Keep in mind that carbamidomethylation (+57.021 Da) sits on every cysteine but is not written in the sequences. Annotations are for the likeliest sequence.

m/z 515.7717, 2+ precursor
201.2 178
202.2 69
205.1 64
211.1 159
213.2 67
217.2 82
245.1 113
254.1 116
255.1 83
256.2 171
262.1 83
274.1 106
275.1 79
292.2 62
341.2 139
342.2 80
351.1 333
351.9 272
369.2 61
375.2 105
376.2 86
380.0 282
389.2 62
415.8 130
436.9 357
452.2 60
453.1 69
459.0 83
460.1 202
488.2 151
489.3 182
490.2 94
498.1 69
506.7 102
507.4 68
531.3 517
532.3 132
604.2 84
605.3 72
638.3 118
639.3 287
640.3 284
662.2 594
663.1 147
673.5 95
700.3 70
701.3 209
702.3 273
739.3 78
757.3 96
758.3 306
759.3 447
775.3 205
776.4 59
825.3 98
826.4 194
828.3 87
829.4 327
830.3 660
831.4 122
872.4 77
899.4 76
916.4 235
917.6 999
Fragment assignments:
b3 256.2
a4 341.2
b4-H2O 351.1
b4 369.2
y3 389.2
y8 2+ 436.9
y4 460.1
precursor-H2O 2+ 506.7
y5 531.3
y5 isotope 532.3
y6 662.2
y6 isotope 663.1
y7 775.3
y7 isotope 776.4
y8 872.4
ID: TGPLMAAVDR
Assignment confidence: 98%
Intensity explained: 28% | Cleavages seen: 6 of 9 | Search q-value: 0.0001 | Order not shown by the fragments: T1-G2, V8-R10

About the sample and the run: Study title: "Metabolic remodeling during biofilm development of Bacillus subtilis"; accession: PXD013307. The sample analysed here came from Bacillus subtilis subsp. subtilis NCIB 3610 = ATCC 6051 = DSM 10. Recorded for this sample: strain: NCIB 3610; material: pellicle biofilm cells; time: 32 h. Proteolytic enzyme: trypsin. Fragmentation type: HCD. Expect fragment mass errors of up to 0.5 m/z.